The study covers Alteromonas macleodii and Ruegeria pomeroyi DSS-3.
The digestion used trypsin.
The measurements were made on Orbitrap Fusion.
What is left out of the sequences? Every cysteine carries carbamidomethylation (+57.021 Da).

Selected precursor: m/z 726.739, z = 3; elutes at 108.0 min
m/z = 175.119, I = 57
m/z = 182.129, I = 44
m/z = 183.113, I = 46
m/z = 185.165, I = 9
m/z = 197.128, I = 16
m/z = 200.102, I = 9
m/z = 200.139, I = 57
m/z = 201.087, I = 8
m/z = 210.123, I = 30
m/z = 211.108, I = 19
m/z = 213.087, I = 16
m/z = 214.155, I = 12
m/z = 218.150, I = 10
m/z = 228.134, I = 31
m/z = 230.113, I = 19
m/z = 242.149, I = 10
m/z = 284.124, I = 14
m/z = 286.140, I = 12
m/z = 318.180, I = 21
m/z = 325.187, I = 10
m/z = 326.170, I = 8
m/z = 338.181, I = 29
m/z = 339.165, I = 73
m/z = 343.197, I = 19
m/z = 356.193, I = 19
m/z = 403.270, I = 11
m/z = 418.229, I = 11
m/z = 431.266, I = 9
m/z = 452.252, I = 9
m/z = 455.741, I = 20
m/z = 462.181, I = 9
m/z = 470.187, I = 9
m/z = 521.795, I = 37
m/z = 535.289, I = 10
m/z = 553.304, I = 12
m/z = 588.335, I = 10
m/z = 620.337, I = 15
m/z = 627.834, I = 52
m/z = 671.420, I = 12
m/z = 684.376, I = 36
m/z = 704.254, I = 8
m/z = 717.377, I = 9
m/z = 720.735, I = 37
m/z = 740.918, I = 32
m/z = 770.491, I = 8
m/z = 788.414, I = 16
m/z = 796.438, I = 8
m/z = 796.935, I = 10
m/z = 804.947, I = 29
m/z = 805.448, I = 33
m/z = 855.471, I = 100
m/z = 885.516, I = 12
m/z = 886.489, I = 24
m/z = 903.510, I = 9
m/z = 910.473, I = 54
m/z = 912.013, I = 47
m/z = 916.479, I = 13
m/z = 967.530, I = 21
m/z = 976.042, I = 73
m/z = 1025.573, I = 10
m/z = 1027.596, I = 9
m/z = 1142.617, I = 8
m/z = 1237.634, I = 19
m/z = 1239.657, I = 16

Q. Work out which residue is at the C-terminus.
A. R, that is, arginine.

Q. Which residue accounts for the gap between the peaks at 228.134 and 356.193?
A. gap=128.059; residue=glutamine (Q); residue mass=128.059

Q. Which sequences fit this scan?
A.
- QVQITQILPDRPVLVMGDR (confidence 0.99)

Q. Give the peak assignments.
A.
ion	m/z
y1	175.119
internal PV	197.128
a2	200.139
b2-H2O	210.123
b2-NH3	211.108
internal PD	213.087
internal QI-CO	214.155
b2	228.134
internal TQ	230.113
internal QI	242.149
internal QIT-H2O	325.187
internal LPD	326.170
b3-H2O	338.181
b3-NH3	339.165
internal QIT	343.197
b3	356.193
b4-NH3	452.252
y9(2+)	521.795
y11(2+)	627.834
y12(2+)	684.376
p-H2O(3+)	720.735
y13(2+)	740.918
y14-NH3(2+)	796.438
y14-NH3(2+) isotope	796.935
y14(2+)	804.947
y14(2+) isotope	805.448
y15(2+)	855.471
y8	886.489
y16(2+)	912.013
y17-NH3(2+)	967.530
y17(2+)	976.042
y18(2+)	1025.573
y11-NH3	1237.634

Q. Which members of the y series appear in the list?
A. y1, y8, y9, y11, y12, y13, y14, y15, y16, y17 and y18.